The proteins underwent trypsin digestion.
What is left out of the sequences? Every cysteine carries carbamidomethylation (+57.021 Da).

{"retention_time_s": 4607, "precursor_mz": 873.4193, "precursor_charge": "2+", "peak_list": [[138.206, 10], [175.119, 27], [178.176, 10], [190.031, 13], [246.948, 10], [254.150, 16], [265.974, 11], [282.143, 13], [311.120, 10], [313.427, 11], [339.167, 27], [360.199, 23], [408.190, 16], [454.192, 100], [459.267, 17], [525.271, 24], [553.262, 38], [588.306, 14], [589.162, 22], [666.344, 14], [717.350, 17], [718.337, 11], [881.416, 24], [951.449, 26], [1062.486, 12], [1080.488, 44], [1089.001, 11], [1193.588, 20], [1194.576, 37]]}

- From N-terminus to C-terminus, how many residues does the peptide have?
  Number of residues: 16.

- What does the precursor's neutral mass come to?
  Take the m/z, subtract 1.00728, multiply what remains by 2, and you get 1744.824 Da.

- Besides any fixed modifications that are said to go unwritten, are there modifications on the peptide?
  Yes, list cyclisation to pyroglutamate on the N-terminus.

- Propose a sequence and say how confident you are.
  (pyro)-QGLGDVIEAYEEVANR
ID confidence: very high

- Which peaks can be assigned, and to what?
  b5 at 454.192, y9 at 1080.488, b6 at 553.262, b4 at 339.167, y1 at 175.119, y8 at 951.449, y3 at 360.199, y10 at 1193.588, y4 at 459.267, y6 at 717.350, a3 at 254.150, b7 at 666.344, y5 at 588.306, b3 at 282.143, y9-H2O at 1062.486

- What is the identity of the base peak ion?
  At m/z 454.192 the ion is b5, which denotes the first 5 residues (QGLGD), charge 1+.

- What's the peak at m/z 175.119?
  Assignment for m/z 175.119: y1, i.e. the last residue (R), charge 1+.